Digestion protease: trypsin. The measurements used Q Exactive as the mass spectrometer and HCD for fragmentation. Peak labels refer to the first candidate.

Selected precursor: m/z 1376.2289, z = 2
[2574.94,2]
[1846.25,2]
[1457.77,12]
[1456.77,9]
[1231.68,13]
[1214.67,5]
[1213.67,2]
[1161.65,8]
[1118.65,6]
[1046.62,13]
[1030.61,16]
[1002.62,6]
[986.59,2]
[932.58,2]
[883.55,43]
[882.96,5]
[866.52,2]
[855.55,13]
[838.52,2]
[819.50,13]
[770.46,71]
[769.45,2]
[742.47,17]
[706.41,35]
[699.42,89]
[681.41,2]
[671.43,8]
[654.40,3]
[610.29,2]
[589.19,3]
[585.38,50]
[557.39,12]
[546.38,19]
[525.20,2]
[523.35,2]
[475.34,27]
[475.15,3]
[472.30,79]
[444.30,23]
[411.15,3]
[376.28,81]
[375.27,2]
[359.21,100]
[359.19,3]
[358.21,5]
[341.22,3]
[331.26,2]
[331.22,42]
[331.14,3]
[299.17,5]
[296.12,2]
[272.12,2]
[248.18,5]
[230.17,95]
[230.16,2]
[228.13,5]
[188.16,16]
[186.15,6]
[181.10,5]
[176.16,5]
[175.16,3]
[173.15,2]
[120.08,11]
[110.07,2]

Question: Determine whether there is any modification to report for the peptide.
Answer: Yes. On the peptide: a TMT 6/10/11-plex tag on the N-terminus, oxidation on M11, carbamidomethylation on C17 and a TMT 6/10/11-plex tag on K20.

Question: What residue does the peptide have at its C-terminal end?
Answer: The residue is lysine (K).

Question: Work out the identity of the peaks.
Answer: y1 at 376.28 | y2 at 475.34 | y3 at 546.38 | y4 at 706.41 | y5 at 819.50 | y6 at 932.58 | y7 at 1046.62 | y8 at 1161.65 | b1 at 359.21 | b2 at 472.30 | b3 at 585.38 | b4 at 699.42 | b5 at 770.46 | b6 at 883.55 | b7 at 1030.61 | b9 at 1231.68 | y11-CH4SO at 1456.77 | b4-H2O at 681.41 | b6-NH3 at 866.52 | b9-H2O at 1213.67 | b11-H2O at 1457.77 | a1 at 331.22 | a2 at 444.30 | a3 at 557.39 | a4 at 671.43 | a5 at 742.47 | a6 at 855.55 | a7 at 1002.62 | internal LN at 228.13 | internal LNA at 299.17 | internal C[Carbamidomethyl]AV at 331.14 | internal LLN at 341.22 | internal PM[Oxidation]DD at 475.15 | internal PM[Oxidation]DDN at 589.19 | Imm-F at 120.08 | whole tag at 230.17

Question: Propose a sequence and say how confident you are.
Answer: {"[TMT6plex]-ELLNALFSNPM[Oxidation]DDNLIC[Carbamidomethyl]AVK[TMT6plex]": "firm"}

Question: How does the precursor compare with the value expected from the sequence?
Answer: The expected m/z is 1376.2267, making the error +1.6 ppm.